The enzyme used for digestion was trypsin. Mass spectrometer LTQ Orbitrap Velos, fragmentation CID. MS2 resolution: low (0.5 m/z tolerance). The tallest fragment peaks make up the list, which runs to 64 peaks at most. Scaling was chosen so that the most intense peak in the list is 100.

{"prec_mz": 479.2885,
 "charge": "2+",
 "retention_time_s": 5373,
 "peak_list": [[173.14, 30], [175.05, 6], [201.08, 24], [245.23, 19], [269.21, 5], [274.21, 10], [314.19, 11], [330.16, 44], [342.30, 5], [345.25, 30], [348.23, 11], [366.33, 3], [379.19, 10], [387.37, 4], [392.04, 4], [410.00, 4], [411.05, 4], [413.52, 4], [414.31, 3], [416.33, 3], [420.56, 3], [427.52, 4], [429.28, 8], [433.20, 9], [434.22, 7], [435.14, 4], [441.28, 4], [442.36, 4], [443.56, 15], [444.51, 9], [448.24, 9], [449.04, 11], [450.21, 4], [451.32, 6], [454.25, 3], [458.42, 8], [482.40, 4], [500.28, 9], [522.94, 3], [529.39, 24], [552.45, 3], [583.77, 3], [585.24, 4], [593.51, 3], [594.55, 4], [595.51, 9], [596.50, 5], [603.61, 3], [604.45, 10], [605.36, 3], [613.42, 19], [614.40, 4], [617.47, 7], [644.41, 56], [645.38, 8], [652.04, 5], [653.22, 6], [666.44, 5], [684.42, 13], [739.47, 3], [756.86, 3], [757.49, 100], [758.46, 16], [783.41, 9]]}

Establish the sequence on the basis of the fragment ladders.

Since the precursor at m/z 479.2885 has charge 2+, its neutral mass is 956.562 Da.

Starting from water plus a proton (19.018), the y series reads from the C-terminus:
y1 175.05: +156.03 = R
y2 274.21: +99.16 = V
y3 345.25: +71.04 = A
y4 458.42: +113.17 = L/I
y5 529.39: +70.97 = A
y6 644.41: +115.02 = D
y7 757.49: +113.08 = L/I
Intact peptide (MH+) less the final y ion: 200.08 = a gap consistent with A + E, or L/I + S, or T + V

Take a proton (1.007) as the start and read the b series from the N-terminus:
b2 201.08: +200.07 = a gap consistent with A + E, or L/I + S, or T + V
b3 314.19: +113.11 = L/I
b4 429.28: +115.09 = D
b5 500.28: +71.00 = A
b6 613.42: +113.14 = L/I
b7 684.42: +71.00 = A
b8 783.41: +98.99 = V
Step from the last b ion to MH+ less water: 156.15 = R

Putting the steps together: [200.07 Da]LDALAVR. This is not a full sequence. L = Leu or Ile.

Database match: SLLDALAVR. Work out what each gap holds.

- SL: calculated 200.116, observed 200.07
Calculated mass 956.565 Da; observed 956.562 Da.

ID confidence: near certain, 99%
Peak labels:
175.05  y1
274.21  y2
345.25  y3
458.42  y4
529.39  y5
644.41  y6
757.49  y7
379.19  y7^2+
201.08  b2
314.19  b3
429.28  b4
500.28  b5
613.42  b6
684.42  b7
783.41  b8
441.28  y4-NH3
739.47  y7-H2O
666.44  b7-H2O
173.14  a2
614.40  b6 iso1
645.38  y6 iso1
758.46  y7 iso1